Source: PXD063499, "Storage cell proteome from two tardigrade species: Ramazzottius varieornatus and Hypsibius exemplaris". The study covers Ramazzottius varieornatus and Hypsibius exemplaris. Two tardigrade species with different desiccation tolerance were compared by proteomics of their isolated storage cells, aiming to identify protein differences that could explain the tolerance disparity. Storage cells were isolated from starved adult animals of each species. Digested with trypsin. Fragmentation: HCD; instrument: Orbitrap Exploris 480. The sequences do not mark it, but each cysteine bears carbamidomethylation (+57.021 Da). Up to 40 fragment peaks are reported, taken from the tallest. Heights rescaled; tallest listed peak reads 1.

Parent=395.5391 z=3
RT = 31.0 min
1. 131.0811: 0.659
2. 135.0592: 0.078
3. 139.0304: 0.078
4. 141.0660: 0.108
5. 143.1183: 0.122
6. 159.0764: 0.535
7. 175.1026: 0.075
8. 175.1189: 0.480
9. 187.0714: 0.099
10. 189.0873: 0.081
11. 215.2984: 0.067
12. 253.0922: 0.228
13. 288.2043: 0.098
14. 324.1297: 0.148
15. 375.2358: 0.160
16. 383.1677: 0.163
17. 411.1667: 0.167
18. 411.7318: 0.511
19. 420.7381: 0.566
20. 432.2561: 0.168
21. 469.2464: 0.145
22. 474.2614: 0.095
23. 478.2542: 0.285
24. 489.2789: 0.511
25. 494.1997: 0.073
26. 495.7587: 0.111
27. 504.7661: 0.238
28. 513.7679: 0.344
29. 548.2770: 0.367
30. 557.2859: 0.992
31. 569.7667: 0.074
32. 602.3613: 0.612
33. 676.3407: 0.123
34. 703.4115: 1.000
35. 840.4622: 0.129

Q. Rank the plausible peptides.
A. ASADHTLNSIR
P(correct): 99%

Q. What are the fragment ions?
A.
- y1, 175.1189
- y2, 288.2043
- y3, 375.2358
- y4, 489.2789
- y5, 602.3613
- y6, 703.4115
- y7, 840.4622
- y7^2+, 420.7381
- y8^2+, 478.2542
- y9^2+, 513.7679
- y10^2+, 557.2859
- b2, 159.0764
- y7-18^2+, 411.7318
- y8-18^2+, 469.2464
- y9-18^2+, 504.7661
- y10-18^2+, 548.2770
- b2-18, 141.0660
- a2, 131.0811
- int. AD, 187.0714
- int. DH, 253.0922
- int. ADH, 324.1297

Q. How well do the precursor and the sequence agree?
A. A theoretical m/z of 395.5388 puts the error at +0.8 ppm.

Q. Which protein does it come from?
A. BRO1 domain-containing protein (RvY_12811-1, A0A1D1VKS9, Ramazzottius varieornatus), residues 43 to 53.